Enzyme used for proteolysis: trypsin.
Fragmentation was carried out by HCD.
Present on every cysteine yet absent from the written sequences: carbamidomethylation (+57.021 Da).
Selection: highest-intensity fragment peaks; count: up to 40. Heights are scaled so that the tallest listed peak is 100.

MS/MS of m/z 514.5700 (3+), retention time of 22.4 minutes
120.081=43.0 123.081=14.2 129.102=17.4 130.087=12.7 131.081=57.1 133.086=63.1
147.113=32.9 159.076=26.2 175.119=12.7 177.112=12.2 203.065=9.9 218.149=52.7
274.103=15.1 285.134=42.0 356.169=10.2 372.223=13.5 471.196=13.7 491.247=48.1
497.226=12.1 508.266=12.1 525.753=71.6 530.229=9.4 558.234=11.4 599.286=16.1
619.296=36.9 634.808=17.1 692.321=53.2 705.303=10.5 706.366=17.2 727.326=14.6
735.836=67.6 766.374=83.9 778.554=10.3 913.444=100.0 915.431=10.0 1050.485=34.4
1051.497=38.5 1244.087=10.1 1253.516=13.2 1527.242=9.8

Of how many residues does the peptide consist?
A total of 14 residues.

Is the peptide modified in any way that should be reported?
Yes, it carries deamidation on Q12.

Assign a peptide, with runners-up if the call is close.
- ASDAFHFFQSGQ[Deamidated]AK (confident, 98%)

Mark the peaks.
  120.081 imm. F
  129.102 y1-H2O
  130.087 y1-NH3
  131.081 a2
  147.113 y1
  159.076 b2
  203.065 internal SD
  218.149 y2
  274.103 b3
  285.134 internal FH
  356.169 internal AFH
  471.196 internal DAFH
  491.247 y5
  525.753 y9²⁺
  599.286 y10²⁺
  619.296 y6
  634.808 y11²⁺
  692.321 y12²⁺
  727.326 y13-NH3²⁺
  735.836 y13²⁺
  766.374 y7
  913.444 y8
  1050.485 y9
  1051.497 y9 13C

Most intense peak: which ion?
That peak, m/z 913.444, is y8: the last 8 residues (FFQSGQAK), charge 1+.